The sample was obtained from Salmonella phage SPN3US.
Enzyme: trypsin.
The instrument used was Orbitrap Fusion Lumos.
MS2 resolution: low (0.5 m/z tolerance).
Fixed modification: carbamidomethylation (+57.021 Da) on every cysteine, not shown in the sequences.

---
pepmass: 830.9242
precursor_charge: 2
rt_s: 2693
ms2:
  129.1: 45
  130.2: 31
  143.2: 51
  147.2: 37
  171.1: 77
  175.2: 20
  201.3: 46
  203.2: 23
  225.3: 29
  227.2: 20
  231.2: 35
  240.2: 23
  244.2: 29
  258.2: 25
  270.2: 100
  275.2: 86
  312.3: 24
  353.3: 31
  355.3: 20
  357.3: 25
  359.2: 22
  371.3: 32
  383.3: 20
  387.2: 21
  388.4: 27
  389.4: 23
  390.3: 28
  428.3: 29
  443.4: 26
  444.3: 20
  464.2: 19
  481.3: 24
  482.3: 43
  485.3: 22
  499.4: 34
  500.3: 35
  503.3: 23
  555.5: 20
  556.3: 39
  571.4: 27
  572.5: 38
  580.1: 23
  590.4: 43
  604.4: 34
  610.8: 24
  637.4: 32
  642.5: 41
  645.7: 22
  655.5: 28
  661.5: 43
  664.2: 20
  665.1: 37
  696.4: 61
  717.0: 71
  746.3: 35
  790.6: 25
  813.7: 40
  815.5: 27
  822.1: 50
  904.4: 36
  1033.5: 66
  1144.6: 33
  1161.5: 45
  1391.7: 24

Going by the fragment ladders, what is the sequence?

A neutral mass of 1659.834 Da follows from the precursor at m/z 830.9242 with charge 2+.

In the y series, reading runs from the C-terminus and begins at water plus a proton (19.018):
y1 147.2: +128.2 = K/Q
y2 275.2: +128.0 = K/Q
y3 390.3: +115.1 = D
y4 503.3: +113.0 = L/I
y5 590.4: +87.1 = S
y6 661.5: +71.1 = A
y7 790.6: +129.1 = E
y8 904.4: +113.8 = N
y9 1033.5: +129.1 = E
y10 1161.5: +128.0 = K/Q
y12 1391.7: +230.2 = perhaps D + D, or E + T, or M + V (order unknown)
Taking the last y ion from MH+ leaves 269.1 = perhaps L/I + R (order unknown)

b ions: N-terminus first, starting mass one proton (1.007):
b2 171.1: +170.1 = perhaps A + V, or G + L/I (order unknown)
b3 270.2: +99.1 = V
b4 371.3: +101.1 = T
b5 500.3: +129.0 = E

Combined: [170.1 Da]VTE(K/Q)ENEASLD(K/Q)(K/Q). These steps give only the mass of each gap. L stands for leucine or isoleucine, which have the same mass.

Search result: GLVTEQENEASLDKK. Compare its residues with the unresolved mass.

- GL: calculated 170.106, observed 170.1
Peptide mass: 1659.832 Da (calculated).

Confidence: 0.99
Assignments: {"b3": 270.2, "y2": 275.2, "b2": 171.1, "y9": 1033.5, "y12^2": 696.4, "a2": 143.2, "parent-H2O^2": 822.1, "y10": 1161.5, "y1-H2O": 129.1, "y6": 661.5, "y5": 590.4, "b5-H2O": 482.3, "y1": 147.2, "y8": 904.4, "b5": 500.3, "b4": 371.3, "b4-H2O": 353.3, "y3": 390.3, "y2-NH3": 258.2, "y7": 790.6, "y12": 1391.7, "y4": 503.3, "y4-H2O": 485.3}